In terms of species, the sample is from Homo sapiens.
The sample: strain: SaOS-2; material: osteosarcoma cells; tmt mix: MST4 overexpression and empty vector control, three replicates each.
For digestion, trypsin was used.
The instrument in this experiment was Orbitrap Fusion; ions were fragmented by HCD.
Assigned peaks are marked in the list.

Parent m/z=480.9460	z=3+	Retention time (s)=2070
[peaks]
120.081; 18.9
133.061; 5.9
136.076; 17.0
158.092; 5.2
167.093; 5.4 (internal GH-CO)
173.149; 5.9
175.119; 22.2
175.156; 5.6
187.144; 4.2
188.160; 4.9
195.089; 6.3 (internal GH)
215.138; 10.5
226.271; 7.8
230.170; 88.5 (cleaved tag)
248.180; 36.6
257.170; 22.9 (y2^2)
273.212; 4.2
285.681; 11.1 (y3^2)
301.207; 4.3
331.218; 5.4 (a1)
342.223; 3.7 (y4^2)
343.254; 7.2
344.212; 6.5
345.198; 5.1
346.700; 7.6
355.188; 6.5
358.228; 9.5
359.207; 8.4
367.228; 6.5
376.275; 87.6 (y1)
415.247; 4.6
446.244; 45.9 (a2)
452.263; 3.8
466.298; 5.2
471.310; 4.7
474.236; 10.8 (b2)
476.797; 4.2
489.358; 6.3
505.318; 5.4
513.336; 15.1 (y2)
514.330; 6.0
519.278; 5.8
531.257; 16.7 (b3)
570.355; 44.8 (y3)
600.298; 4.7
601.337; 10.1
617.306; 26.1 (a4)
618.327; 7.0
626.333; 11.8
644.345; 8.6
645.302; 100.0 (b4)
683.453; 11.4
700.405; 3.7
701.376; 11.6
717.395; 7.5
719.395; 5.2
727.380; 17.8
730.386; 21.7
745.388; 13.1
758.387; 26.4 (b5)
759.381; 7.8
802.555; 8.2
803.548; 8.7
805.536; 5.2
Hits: {"(tmt)-EDGNILGHK(tmt)": 0.99}
Modified residues: a TMT 6/10/11-plex tag on the N-terminus and a TMT 6/10/11-plex tag on K9
Formula: C57[13C]8H107N15[15N]2O19
Calculated monoisotopic mass: 1439.8138 Da
Error: +1.6 ppm
Matched intensity: 55%
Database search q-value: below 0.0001
Source protein: Green fluorescent protein (GFP, P42212)
Residues: 132-140
Observed mass: 1439.816 Da